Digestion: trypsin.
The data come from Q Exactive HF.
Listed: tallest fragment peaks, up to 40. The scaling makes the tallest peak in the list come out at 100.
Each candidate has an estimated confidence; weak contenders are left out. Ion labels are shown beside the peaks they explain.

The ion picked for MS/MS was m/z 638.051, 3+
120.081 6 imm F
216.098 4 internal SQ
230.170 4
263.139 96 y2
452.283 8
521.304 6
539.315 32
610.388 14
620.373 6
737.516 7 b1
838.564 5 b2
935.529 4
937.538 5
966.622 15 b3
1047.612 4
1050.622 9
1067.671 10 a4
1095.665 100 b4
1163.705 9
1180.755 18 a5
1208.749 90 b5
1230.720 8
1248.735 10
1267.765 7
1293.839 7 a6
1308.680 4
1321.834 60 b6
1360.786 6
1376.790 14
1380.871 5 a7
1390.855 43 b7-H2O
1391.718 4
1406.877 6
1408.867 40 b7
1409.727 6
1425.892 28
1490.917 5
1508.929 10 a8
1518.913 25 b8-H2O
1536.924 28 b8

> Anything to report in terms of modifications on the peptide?
Yes. Reportable: a TMTpro tag on the N-terminus and a TMTpro tag on K1.

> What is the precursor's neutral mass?
Evaluating 3 × (m/z − 1.00728) gives 1911.131 Da.

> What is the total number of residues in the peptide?
Residue count: 11.

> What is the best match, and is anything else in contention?
[TMTpro]-K[TMTpro]TQEILSQLPF - 0.99